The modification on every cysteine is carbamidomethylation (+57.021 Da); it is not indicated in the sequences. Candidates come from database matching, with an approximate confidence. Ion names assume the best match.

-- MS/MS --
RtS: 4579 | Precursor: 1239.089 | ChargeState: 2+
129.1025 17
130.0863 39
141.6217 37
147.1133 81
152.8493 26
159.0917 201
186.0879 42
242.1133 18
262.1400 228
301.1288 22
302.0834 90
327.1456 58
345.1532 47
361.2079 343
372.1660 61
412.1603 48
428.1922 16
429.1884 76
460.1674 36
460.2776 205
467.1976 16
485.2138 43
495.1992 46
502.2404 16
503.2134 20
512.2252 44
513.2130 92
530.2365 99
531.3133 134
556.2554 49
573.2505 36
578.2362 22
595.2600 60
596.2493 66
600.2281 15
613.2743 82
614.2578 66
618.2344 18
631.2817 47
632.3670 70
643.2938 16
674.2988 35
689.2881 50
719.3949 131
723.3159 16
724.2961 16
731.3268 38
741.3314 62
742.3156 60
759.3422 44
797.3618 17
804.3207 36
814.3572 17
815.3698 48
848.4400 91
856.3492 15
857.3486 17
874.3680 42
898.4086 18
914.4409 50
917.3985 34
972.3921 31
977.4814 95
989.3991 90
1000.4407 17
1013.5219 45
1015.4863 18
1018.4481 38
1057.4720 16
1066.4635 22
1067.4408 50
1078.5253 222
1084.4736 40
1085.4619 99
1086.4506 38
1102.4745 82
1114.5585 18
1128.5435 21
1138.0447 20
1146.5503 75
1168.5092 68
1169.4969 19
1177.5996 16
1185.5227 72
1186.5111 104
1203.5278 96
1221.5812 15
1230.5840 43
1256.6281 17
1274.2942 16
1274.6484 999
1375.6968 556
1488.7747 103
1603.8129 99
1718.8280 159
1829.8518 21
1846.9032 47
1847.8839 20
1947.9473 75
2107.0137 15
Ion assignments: 147.11 y1 +K, 262.14 y2 +D, 361.21 y3 +V, 460.28 y4 +V, 531.31 y5 +A, 632.37 y6 +T, 719.39 y7 +S, 848.44 y8 +E, 977.48 y9 +E, 1078.53 y10 +T, 1177.60 y11 +V, 1274.65 y12 +P, 1375.70 y13 +T, 1488.77 y14 +I, 1603.81 y15 +D, 1718.83 y16 +D, 1846.90 y17 +Q, 1947.95 y18 +T, 1146.55 y21++ +WGT, 186.09 b2 +AN, 372.17 b3 +W, 429.19 b4 +G, 530.24 b5 +T, 631.28 b6 +T, 759.34 b7 +Q, 874.37 b8 +D, 989.40 b9 +D, 1102.47 b10 +I, 1203.53 b11 +T, 129.10 y1-H2O, 130.09 y1-NH3, 1256.63 y12-H2O, 1829.85 y17-NH3, 1138.04 y21-NH3++, 412.16 b4-NH3, 512.23 b5-H2O, 513.21 b5-NH3, 613.27 b6-H2O, 614.26 b6-NH3, 741.33 b7-H2O, 742.32 b7-NH3, 856.35 b8-H2O, 857.35 b8-NH3, 1084.47 b10-H2O, 1085.46 b10-NH3, 1185.52 b11-H2O, 1186.51 b11-NH3, 502.24 a5, 1230.58 precursor-NH3++, 301.13 internal NW, 327.15 internal WGT-H2O, 345.15 internal WGT, 460.17 internal TQDD, 643.29 internal PVTEES, 159.09 imm W
Proposed sequence: ANWGTTQDDITPVTEESTAVVDK (near certain)
Mods: none | Chemical formula: C105H165N27O42 | Monoisotopic mass: 2476.1605 Da | Cleavages seen: 21 of 22 | Observed mass: 2476.163 Da

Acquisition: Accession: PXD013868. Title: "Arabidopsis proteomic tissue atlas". The sample analysed here came from Arabidopsis thaliana. Experimental condition: strain: Columbia-0; genotype: wild type. Enzyme used for proteolysis: trypsin. Spectra were recorded on Q Exactive HF using HCD fragmentation.